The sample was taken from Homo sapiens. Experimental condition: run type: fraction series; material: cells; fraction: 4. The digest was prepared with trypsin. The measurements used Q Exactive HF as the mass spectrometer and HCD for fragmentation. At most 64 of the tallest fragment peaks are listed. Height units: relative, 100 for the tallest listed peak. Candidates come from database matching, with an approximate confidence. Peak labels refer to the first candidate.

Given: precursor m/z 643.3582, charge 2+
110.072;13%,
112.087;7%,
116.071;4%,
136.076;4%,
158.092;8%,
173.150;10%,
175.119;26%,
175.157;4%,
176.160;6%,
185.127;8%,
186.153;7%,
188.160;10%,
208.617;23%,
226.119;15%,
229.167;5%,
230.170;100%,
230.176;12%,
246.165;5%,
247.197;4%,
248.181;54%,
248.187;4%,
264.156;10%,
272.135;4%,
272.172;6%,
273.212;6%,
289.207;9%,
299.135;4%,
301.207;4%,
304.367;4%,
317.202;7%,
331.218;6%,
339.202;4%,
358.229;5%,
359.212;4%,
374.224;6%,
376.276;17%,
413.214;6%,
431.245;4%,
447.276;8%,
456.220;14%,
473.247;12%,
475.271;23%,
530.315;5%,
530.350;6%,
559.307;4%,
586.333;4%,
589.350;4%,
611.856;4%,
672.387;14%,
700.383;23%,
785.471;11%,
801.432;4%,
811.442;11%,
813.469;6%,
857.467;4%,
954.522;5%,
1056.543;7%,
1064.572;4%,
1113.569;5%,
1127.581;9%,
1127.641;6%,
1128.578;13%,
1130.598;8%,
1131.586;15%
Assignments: 175.119 y1 +R | 473.247 y4 +PSN | 586.333 y5 +L | 811.442 y7 +PQ | 317.202 b1 +(tmt)-S | 374.224 b2 +G | 475.271 b3 +T | 700.383 b5 +PQ | 813.469 b6 +L | 158.092 y1-17 | 272.135 y2-17 | 456.220 y4-17 | 289.207 a1 | 447.276 a3 | 672.387 a5 | 785.471 a6 | 299.135 int. PSN | 339.202 int. PQL | 112.087 imm(R-17) | 230.170 tag ion
Assignment: (tmt)-SGTPQLPSNR [almost certain]
Modified residues: a TMT 6/10/11-plex tag on the N-terminus
Calculated monoisotopic mass: 1284.6989 Da
Error: +2.3 ppm
Share of listed intensity explained: 46%
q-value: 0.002
Protein match: Isoform 2 of Galectin-8 (LGALS8, O00214-2)
Taxon: Homo sapiens
Order not shown by the fragments: P4-Q5, P7-N9